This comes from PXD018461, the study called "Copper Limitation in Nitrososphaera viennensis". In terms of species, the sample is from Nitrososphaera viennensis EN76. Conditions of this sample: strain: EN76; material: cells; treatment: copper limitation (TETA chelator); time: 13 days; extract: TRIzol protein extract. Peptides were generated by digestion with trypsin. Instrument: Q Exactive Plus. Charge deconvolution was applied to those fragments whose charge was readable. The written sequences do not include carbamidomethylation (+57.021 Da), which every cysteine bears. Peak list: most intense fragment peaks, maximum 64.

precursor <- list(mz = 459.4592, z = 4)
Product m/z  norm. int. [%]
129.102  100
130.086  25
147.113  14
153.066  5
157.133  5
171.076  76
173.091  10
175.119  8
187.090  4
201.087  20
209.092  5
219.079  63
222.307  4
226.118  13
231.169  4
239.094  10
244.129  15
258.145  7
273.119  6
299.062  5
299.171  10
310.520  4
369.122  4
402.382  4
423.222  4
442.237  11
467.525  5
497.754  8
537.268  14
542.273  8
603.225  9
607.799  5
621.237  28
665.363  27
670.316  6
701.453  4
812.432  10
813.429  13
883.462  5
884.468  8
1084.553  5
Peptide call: DMDKMMAEAFKNFEK
Confidence in the match: 99%
Not ruled out: none
Mods: none | Chemical formula: C79H123N19O25S3 | Error: -1.2 ppm | Cleavages seen: 8 of 14 | From protein: Heat shock protein Hsp20 (hsp20-4, A0A060HNB5) | Position in protein: 26-40 | Order not fixed by the main ion series: D1-M5, A7-E8, F13-E14
Fragment matches: 147.113 -> y1 | 423.222 -> y3 | 537.268 -> y4 | 665.363 -> y5 | 812.432 -> y6 | 883.462 -> y7 | 442.237 -> y7(2+) | 542.273 -> y9(2+) | 607.799 -> y10(2+) | 621.237 -> b5 | 129.102 -> y1-H2O | 130.086 -> y1-NH3 | 258.145 -> y2-H2O | 497.754 -> y8-H2O(2+) | 603.225 -> b5-H2O | 219.079 -> a2 | 173.091 -> internal-AE-CO | 201.087 -> internal-AE | 244.129 -> internal-DK